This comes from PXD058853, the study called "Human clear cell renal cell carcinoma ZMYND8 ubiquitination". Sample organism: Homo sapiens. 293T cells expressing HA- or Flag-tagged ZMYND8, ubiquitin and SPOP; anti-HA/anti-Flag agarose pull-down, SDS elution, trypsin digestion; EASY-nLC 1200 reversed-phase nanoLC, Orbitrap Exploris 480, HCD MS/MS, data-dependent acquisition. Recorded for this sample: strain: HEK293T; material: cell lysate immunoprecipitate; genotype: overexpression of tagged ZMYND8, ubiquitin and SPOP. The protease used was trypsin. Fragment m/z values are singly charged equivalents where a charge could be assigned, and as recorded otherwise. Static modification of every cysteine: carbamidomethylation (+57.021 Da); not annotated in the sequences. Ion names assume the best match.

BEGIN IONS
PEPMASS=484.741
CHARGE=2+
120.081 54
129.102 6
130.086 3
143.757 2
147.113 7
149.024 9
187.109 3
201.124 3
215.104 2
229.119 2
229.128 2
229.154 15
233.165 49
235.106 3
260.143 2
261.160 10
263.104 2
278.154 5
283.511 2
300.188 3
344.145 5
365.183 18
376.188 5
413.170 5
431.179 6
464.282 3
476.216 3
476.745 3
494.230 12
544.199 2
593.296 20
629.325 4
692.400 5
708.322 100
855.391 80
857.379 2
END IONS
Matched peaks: y1 (147.113), y2 (278.154), y3 (365.183), y4 (494.230), y5 (593.296), y6 (708.322), y7 (855.391), b2 (261.160), b3 (376.188), y1-H2O (129.102), y1-NH3 (130.086), y2-H2O (260.143), y4-H2O (476.216), a2 (233.165), DV-CO internal (187.109), VE-CO internal (201.124), DV internal (215.104), VE internal (229.119), FD-CO internal (235.106), FD internal (263.104), DVE internal (344.145), DVES internal (431.179), immonium F (120.081)
First choice: IFDVESMK
ID confidence: 99%
Other possibilities: -
Modified residues: none; Formula: C43H69N9O14S; Theoretical neutral mass: 967.4685 Da; Bonds covered: 7 of 7; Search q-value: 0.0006; Protein's organism: Homo sapiens; Peptide ends: one end was not made by the enzyme